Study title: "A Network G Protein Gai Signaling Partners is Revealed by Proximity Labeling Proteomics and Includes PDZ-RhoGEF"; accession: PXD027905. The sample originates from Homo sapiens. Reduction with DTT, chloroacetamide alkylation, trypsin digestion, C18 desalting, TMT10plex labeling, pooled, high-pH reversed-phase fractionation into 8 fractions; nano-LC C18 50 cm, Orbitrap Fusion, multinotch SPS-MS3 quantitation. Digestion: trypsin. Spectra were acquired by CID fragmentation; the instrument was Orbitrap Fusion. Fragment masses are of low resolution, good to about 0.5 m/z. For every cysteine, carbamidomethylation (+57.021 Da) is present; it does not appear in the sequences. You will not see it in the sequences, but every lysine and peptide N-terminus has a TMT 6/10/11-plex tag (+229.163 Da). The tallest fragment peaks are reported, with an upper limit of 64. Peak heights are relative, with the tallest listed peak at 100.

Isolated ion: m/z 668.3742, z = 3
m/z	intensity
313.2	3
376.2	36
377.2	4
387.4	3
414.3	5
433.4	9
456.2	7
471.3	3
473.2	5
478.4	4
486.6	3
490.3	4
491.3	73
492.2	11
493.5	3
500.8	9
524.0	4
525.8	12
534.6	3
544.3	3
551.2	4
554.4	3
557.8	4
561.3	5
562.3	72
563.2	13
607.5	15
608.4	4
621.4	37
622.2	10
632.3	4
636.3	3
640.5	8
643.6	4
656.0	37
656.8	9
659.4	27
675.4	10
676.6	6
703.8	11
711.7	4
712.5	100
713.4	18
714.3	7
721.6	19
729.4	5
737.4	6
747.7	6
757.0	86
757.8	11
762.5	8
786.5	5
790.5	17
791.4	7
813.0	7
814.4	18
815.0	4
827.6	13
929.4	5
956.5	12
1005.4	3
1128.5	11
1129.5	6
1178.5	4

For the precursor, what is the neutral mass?
By the relation M = (m/z − 1.00728) × 3, M is 2002.101 Da.

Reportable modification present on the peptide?
No modification to report.

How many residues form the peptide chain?
15 residues.

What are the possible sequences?
LDGAQLEGDLSLADK (prob. 0.99)

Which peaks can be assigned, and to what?
y(1) = 376.2, y(2) = 491.3, y(3) = 562.3, y(4) = 675.4, y(5) = 762.5, b(7) = 956.5, b(9) = 1128.5, b(10)(2+) = 621.4, b(12)(2+) = 721.6, b(13)(2+) = 757.0, b(14)(2+) = 814.4, y(3)-H2O = 544.3, b(11)-H2O(2+) = 656.0, b(12)-H2O(2+) = 712.5, y(1)+i = 377.2, y(2)+i = 492.2, y(3)+i = 563.2, b(9)+i = 1129.5